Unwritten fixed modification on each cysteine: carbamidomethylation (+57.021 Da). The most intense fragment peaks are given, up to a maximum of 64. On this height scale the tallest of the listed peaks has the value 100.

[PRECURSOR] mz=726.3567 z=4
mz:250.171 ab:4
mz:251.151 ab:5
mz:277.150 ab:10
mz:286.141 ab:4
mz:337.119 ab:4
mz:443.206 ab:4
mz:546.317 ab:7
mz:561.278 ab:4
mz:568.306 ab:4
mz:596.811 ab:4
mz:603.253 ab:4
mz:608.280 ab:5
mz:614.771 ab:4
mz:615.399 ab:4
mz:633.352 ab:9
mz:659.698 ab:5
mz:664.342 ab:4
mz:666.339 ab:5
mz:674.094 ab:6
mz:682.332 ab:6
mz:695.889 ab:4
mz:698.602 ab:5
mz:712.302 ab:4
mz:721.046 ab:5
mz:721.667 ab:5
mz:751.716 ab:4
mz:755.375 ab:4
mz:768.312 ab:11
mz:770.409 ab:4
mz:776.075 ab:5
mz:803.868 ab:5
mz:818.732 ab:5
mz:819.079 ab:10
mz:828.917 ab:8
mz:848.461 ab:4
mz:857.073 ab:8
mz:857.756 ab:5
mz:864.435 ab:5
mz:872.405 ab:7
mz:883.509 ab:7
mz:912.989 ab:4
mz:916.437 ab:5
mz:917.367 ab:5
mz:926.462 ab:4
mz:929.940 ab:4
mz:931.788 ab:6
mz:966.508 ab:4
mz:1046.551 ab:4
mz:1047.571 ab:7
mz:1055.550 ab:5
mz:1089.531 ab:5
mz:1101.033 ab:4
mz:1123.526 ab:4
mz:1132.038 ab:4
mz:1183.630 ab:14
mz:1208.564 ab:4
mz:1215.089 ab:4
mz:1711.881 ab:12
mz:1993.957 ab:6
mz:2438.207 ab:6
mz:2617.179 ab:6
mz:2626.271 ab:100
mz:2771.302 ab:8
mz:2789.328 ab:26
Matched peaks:
277.150,b2
546.317,y5
633.352,y6
770.409,y7
818.732,y21+++
857.073,y22+++
883.509,y8
1046.551,y9
1183.630,y10
1711.881,y15
2626.271,y23
2771.302,y24-H2O
2789.328,y24
Suggested sequence: LYGDESELHFWTVAAHYLHSLSQAK [fairly high]
Modifications: none
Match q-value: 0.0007
Source protein: WD repeat-containing protein 11 (Wdr11, Q8K1X1)
Residues: 918-942

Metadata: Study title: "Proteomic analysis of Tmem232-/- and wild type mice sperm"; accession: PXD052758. Taxon: Mus musculus. The sample: material: sperm from caudal epididymis; time: 8 weeks old; multiplexed genotypes: Tmem232 knockout and wild type. The digesting enzyme was trypsin. These spectra were measured on timsTOF Pro. Note that fragments of known charge are reported as if singly charged.